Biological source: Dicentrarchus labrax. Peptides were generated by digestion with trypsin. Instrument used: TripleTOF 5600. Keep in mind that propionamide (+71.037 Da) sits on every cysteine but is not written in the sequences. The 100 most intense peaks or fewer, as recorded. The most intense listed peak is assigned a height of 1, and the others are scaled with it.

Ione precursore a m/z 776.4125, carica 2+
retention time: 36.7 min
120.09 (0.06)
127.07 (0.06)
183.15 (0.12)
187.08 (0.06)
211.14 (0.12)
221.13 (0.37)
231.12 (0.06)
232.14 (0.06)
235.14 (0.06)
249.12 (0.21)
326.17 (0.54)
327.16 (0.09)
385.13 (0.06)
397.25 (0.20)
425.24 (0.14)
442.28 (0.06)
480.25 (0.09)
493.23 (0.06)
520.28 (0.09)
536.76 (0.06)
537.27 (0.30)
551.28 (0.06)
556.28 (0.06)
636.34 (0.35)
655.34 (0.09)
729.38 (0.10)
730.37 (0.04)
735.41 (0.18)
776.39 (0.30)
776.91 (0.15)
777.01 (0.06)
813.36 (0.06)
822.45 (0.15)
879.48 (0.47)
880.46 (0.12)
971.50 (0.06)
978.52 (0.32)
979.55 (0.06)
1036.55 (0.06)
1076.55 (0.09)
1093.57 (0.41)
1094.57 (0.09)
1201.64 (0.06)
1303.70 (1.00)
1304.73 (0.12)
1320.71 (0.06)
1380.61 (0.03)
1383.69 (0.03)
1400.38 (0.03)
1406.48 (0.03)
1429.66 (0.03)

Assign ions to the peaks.
y2 = 232.14 | y4 = 480.25 | y5 = 537.27 | y6 = 636.34 | y7 = 735.41 | y8 = 822.45 | y9 = 879.48 | y10 = 978.52 | y11 = 1093.57 | y13 = 1303.70 | b2 = 249.12 | b7 = 730.37 | y11-NH3 = 1076.55 | b5-H2O = 556.28 | b6-H2O = 655.34 | b12-H2O = 1201.64 | a2 = 221.13 | internal-PL-CO = 183.15 | internal-PL = 211.14 | internal-PLD = 326.17 | internal-PLDV = 425.24 | y11 M+1 = 1094.57

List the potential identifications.
  TFPLDVGSVVGFTGR: 99%

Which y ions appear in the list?
y2, y4, y5, y6, y7, y8, y9, y10, y11 and y13.